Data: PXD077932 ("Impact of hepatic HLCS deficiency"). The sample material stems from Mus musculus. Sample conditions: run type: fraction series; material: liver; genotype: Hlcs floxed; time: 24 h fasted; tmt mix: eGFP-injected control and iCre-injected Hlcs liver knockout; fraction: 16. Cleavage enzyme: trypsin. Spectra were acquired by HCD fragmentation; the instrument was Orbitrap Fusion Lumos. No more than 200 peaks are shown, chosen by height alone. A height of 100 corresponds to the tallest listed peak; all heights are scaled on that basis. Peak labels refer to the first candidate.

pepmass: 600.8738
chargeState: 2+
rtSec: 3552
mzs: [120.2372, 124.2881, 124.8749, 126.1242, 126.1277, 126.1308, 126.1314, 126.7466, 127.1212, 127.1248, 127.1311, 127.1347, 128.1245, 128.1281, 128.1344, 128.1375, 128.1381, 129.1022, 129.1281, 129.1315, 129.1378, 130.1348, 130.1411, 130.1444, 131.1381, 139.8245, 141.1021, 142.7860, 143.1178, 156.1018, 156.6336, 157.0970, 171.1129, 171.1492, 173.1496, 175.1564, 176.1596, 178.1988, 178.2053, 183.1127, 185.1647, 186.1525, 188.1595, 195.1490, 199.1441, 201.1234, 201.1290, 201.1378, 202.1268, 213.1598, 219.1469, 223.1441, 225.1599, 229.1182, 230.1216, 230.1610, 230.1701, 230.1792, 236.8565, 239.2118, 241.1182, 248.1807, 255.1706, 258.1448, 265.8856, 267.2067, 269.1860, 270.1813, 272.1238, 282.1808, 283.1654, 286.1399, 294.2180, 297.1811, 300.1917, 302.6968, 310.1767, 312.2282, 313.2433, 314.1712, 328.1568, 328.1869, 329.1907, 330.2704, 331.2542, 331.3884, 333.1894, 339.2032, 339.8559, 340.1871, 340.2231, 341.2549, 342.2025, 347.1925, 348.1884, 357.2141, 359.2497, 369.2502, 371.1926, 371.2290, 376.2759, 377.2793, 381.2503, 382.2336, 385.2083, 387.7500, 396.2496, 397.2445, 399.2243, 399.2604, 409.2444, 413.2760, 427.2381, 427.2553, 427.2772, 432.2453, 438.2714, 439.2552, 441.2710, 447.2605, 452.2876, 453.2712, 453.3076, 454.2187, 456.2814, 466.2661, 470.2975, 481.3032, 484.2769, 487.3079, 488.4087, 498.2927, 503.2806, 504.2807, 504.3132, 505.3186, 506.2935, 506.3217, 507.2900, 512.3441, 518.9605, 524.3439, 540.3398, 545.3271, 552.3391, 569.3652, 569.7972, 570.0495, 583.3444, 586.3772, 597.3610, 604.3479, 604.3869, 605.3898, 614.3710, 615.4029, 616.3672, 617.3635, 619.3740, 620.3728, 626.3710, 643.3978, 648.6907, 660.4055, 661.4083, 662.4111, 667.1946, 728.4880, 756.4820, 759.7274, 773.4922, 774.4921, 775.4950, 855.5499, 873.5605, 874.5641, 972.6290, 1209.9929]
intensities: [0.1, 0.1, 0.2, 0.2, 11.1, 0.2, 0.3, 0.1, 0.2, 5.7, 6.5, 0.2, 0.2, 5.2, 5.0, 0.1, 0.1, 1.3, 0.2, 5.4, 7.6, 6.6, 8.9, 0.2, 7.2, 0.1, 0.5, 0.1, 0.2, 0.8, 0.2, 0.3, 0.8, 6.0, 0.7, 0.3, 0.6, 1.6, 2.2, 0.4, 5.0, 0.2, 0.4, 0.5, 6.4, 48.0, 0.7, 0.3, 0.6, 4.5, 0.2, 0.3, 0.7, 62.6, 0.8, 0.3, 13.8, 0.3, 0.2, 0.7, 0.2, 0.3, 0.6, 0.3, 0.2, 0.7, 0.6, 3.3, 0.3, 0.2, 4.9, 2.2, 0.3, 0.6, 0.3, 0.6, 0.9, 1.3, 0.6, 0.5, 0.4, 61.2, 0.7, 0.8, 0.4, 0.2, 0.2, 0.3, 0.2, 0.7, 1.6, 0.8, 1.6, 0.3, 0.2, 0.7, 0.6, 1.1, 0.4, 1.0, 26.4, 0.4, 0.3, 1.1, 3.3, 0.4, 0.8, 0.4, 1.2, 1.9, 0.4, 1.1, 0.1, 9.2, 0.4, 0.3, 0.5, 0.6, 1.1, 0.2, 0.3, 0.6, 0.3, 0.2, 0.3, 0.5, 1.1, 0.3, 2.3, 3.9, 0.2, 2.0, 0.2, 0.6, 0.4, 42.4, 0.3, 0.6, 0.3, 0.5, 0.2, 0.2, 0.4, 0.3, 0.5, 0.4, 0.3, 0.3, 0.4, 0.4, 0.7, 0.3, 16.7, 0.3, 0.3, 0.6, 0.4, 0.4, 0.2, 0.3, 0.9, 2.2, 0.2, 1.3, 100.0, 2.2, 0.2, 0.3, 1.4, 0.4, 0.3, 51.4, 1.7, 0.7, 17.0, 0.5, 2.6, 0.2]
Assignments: 376.28 = y1, 505.32 = y2, 604.39 = y3, 661.41 = y4, 774.49 = y5, 387.75 = y5^2, 873.56 = y6, 972.63 = y7, 229.12 = b2, 328.19 = b3, 427.26 = b4, 540.34 = b5, 597.36 = b6, 359.25 = y1-NH3, 487.31 = y2-H2O, 586.38 = y3-H2O, 643.40 = y4-H2O, 756.48 = y5-H2O, 855.55 = y6-H2O, 310.18 = b3-H2O, 409.24 = b4-H2O, 201.12 = a2, 300.19 = a3, 399.26 = a4, 512.34 = a5, 569.37 = a6, 129.10 = internal-GV-CO, 143.12 = internal-LG-CO, 157.10 = internal-GV, 171.11 = internal-LG, 171.15 = internal-VV-CO, 185.16 = internal-IV-CO, 199.14 = internal-VV, 213.16 = internal-IV, 270.18 = internal-VLG, 286.14 = internal-GVE, 312.23 = internal-IVV, 369.25 = internal-VVLG, 399.22 = internal-LGVE, 230.17 = intact tag, 126.12 = reporter ion, 126.13 = reporter ion, 126.13 = reporter ion, 126.13 = reporter ion, 127.12 = reporter ion, 127.12 = reporter ion, 127.13 = reporter ion, 127.13 = reporter ion, 128.12 = reporter ion, 128.13 = reporter ion, 128.13 = reporter ion, 128.14 = reporter ion, 128.14 = reporter ion, 129.13 = reporter ion, 129.13 = reporter ion, 129.14 = reporter ion, 130.13 = reporter ion, 130.14 = reporter ion, 130.14 = reporter ion, 131.14 = reporter ion, 202.13 = a2 M+1, 230.12 = b2 M+1, 329.19 = b3 M+1, 377.28 = y1 M+1, 506.32 = y2 M+1, 605.39 = y3 M+1, 662.41 = y4 M+1, 775.50 = y5 M+1, 874.56 = y6 M+1
Possible identities:
* DIVVLGVEK(tmt) (very strong)
Mods: a TMT 6/10/11-plex tag on K9
Theoretical neutral mass: 1199.7328 Da
Precursor mass error: +0.2 ppm
Intensity explained: 90%
Protein: Proteasome subunit alpha type-7 (Psma7, Q9Z2U0)
Protein positions: 39-47
Organism: Mus musculus
Observed mass: 1199.733 Da
Order taken from the database: D1-I2